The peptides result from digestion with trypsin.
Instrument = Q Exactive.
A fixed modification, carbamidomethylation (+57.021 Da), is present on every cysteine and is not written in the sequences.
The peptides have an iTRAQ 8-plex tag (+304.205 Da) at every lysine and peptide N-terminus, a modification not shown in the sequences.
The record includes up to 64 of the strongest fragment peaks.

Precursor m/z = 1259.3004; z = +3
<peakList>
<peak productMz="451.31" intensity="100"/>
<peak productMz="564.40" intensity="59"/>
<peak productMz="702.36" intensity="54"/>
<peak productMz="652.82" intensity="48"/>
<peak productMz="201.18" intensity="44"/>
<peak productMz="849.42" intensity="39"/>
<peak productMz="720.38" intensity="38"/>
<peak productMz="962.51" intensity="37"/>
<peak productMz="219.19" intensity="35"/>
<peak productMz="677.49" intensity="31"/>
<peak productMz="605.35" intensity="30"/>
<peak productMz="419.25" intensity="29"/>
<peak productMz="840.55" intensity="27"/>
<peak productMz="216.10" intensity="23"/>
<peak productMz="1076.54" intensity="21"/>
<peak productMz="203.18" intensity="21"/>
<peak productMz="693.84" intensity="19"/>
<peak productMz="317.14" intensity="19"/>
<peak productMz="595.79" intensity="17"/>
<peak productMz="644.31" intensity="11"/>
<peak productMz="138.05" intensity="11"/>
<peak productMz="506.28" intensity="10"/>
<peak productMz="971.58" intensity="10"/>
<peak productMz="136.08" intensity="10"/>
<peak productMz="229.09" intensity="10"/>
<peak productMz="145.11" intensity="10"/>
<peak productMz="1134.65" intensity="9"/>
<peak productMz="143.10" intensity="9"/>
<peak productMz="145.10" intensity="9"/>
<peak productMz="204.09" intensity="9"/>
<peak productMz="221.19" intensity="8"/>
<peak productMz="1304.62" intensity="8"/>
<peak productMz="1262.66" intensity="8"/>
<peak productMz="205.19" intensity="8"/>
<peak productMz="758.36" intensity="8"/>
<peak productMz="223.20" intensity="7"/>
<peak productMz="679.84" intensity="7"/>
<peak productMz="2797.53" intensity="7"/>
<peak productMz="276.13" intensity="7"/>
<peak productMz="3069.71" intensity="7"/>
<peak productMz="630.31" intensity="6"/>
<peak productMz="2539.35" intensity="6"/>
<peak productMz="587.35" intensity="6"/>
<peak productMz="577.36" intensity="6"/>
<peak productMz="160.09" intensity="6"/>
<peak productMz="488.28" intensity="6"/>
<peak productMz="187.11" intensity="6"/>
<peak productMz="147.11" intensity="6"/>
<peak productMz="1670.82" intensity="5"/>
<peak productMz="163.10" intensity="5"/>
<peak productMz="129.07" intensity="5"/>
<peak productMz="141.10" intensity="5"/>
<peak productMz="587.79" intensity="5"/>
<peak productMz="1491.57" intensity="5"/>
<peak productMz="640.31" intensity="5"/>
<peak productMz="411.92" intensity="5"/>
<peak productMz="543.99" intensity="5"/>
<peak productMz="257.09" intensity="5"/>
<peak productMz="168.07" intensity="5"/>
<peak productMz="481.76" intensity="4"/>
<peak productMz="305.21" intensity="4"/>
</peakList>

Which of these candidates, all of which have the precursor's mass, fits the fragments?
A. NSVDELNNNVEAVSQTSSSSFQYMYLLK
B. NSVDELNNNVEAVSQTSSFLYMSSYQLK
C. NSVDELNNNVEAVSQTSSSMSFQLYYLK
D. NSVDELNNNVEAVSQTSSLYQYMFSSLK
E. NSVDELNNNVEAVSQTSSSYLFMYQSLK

Option A. b and y ions matched to peaks: 14 for A, 10 for B, 10 for C, 10 for D and 10 for E.

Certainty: 99%
Matched peaks:
136.08 imm(Y)
187.11 internal SV
216.10 internal SQ
229.09 internal NN
276.13 internal FQ
305.21 whole tag
317.14 internal SQT
419.25 b1
451.31 y1
488.28 b2-H2O
506.28 b2
564.40 y2
577.36 a3
587.35 b3-H2O
605.35 b3
677.49 y3
702.36 b4-H2O
720.38 b4
840.55 y4
849.42 b5
962.51 b6
971.58 y5
1076.54 b7
1134.65 y6
1304.62 b9
1670.82 y27-NH3++